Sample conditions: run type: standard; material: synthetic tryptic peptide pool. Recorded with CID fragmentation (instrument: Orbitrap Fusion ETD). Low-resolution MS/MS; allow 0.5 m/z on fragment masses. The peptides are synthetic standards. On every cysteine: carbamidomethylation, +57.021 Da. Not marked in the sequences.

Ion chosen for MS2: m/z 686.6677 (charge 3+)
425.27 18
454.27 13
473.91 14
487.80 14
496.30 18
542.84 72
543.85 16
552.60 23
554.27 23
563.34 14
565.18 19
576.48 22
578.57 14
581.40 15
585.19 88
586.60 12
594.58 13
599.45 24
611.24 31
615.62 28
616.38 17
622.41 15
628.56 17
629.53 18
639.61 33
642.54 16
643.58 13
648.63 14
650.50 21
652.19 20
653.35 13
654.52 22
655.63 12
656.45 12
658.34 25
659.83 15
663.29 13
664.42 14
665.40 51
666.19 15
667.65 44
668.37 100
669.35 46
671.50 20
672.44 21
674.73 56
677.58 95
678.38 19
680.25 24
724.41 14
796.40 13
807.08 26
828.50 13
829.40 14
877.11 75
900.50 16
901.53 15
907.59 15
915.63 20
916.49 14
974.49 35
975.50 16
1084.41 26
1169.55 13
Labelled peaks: 496.30 = y4, 611.24 = y5 +D, 829.40 = y7 +M(+15.99)A, 900.50 = y8 +A, 1084.41 = y10 +PS, 542.84 = y10++, 599.45 = y11++ +L, 667.65 = y12++ +H, 828.50 = y15++ +HLA, 877.11 = y16++ +P, 585.19 = y16+++, 639.61 = y17+++ +Y, 974.49 = b9, 487.80 = b9++, 615.62 = b12++ +PSA, 724.41 = b7 or b14++, 975.50 = b9 isotope
Assignment: AAYPHLAHLPSAM(+15.99)ADSSFR - very strong, 99%
PTMs: oxidation on M13 | Chemical formula: C91H136N26O27S | Theoretical neutral mass: 2056.9789 Da | Explained intensity: 35% | Cleavages seen: 10 of 18 | Precursor neutral mass: 2056.981 Da | Termini: one end was not made by the enzyme | Residues the ladder does not order: H5-A7, P10-S11, M13-A14, S16-R19